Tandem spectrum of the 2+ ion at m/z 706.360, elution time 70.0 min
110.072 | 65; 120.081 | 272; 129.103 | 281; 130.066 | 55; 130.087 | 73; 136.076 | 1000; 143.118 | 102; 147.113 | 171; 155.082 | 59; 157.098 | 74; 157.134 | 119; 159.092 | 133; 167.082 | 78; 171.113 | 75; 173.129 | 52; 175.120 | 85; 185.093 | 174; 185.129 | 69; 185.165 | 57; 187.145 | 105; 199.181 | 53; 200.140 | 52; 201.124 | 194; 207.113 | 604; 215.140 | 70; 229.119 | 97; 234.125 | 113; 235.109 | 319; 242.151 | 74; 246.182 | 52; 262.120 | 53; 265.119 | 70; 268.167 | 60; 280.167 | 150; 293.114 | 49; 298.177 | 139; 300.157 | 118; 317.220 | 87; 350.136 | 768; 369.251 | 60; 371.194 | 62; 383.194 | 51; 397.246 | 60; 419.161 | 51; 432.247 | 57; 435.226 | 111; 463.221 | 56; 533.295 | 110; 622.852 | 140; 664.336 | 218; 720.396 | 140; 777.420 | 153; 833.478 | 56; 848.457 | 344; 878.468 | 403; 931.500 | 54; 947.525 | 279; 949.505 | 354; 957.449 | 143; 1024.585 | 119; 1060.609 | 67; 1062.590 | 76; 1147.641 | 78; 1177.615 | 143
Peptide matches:
1) YADLATIMTDAVK	99%
Stretches of unproven order: Y1-A2
Identified fragments:
129.10 → y_1-18
130.09 → y_1-17
136.08 → imm Y
143.12 → internal AV-28
147.11 → y_1
157.13 → internal LA-28
171.11 → internal AV
185.13 → internal LA
187.15 → internal TI-28
201.12 → internal DL-28
207.11 → a_2
215.14 → internal TI
229.12 → internal DL
235.11 → b_2
246.18 → y_2
300.16 → internal ADL
317.22 → y_3
350.14 → b_3
371.19 → internal ADLA
419.16 → internal MTDA
432.25 → y_4
435.23 → a_4
463.22 → b_4
533.30 → y_5
664.34 → y_6
777.42 → y_7
878.47 → y_8
931.50 → y_9-18
949.51 → y_9
1062.59 → y_10
1177.62 → y_11

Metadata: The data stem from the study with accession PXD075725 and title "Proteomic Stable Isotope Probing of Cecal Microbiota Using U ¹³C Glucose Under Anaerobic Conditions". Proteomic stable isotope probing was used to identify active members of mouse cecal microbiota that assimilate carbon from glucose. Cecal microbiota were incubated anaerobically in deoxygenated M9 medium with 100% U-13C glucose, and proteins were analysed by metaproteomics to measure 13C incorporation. Sample details: organism: mouse cecal microbiota; treatment: 100% U-13C glucose labelling; medium: deoxygenated M9 medium with 0.3 g/L sodium thioglycolate; setting: anaerobic incubation. The digest was prepared with trypsin. For these measurements the instrument was Orbitrap Fusion Lumos and fragmentation was done by HCD.